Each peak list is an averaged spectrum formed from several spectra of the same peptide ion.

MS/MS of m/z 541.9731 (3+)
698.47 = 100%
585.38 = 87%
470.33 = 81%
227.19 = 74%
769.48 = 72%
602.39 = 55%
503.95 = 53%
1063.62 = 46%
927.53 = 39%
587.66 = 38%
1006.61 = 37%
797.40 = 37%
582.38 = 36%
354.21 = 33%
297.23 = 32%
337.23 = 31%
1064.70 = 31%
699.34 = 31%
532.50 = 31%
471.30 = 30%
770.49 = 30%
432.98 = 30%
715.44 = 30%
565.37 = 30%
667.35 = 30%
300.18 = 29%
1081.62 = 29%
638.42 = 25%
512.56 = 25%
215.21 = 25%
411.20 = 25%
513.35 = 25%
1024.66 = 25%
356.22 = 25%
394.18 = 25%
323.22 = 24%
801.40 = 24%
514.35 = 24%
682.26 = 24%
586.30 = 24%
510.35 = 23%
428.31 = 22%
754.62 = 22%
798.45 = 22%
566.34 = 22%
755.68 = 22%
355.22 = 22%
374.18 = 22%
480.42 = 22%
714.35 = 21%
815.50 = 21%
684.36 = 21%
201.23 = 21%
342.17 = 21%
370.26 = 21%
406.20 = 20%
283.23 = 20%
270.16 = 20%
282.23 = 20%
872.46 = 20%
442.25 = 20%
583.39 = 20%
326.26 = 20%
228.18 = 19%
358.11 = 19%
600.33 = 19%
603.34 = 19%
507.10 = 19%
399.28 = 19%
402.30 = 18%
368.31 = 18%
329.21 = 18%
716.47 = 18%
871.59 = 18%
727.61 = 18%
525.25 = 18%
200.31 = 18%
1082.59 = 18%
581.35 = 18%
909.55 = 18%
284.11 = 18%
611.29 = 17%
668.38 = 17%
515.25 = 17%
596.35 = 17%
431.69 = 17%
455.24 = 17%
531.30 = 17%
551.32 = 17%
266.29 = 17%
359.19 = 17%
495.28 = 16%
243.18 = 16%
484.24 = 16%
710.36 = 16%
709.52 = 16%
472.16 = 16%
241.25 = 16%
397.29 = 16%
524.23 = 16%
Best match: LLTSQGPGTAIDFGL[+6.0201]K
Confidence: firm
Runners-up: -
PTMs: a heavy SILAC label on L15 | Chemical formula: C67[13C]6H120N18O23 | Theoretical neutral mass: 1622.8975 Da | Explained intensity: 29% | Bonds covered: 10 of 15 | From protein: Protein/nucleic acid deglycase 3 (yajL, Q46948) | Residues: 152-167
Fragment matches:
- b2, 227.19
- y2, 266.29
- y3, 323.22
- b4-H2O, 397.29
- b9++, 428.31
- y4, 470.33
- y4 13C, 471.30
- b6-H2O, 582.38
- y5, 585.38
- y5 13C, 586.30
- b6, 600.33
- y6, 698.47
- y6 13C, 699.34
- y7, 769.48
- y7 13C, 770.49
- y9, 927.53
- y10, 1024.66
- y11, 1081.62
- y11 13C, 1082.59

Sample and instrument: Species sampled: Escherichia coli. The method of fragmentation was HCD. Fragment m/z values are accurate only to about 0.5.